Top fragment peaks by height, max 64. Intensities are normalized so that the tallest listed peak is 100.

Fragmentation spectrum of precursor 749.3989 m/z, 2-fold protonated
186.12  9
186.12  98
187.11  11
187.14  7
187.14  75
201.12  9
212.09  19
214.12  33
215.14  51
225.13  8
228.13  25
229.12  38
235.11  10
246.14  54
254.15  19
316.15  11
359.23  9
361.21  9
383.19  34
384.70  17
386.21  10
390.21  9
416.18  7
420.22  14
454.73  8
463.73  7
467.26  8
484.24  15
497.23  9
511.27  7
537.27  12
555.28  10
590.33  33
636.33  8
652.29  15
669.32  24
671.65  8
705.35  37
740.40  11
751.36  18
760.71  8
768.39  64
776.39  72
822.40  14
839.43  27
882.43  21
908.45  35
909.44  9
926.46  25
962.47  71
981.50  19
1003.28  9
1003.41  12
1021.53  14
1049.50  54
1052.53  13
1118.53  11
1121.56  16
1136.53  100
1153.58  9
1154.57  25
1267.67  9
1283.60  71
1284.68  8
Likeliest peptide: NVPGVETANVASLNL (very strong, 99%)
Modifications: none
Precursor mass error: -0.1 ppm
Bond coverage: 8 of 14
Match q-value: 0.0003
Precursor neutral mass: 1496.783 Da
Explained peaks:
y2: 246.14
y3: 359.23
y13: 1284.68
b2: 214.12
b5: 467.26
b8: 768.39
b9: 882.43
b10: 981.50
b11: 1052.53
y2-H2O: 228.13
y2-NH3: 229.12
y13-NH3: 1267.67
b8-NH3: 751.36
b12-H2O: 1121.56
a2: 186.12
precursor-H2O++: 740.40
int(VPG): 254.15
int(PGVE): 383.19
int(TANV): 386.21
int(ETAN): 416.18
int(PGVET): 484.24
int(PGVETA): 555.28

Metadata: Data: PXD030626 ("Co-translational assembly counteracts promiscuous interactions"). Derived from Saccharomyces cerevisiae. Recorded for this sample: material: affinity pull-down eluate. Cleavage enzyme: trypsin. Instrument: Orbitrap Fusion Lumos. These are deconvoluted peaks, so an ion of higher charge, the precursor included, can appear at its 1+ m/z.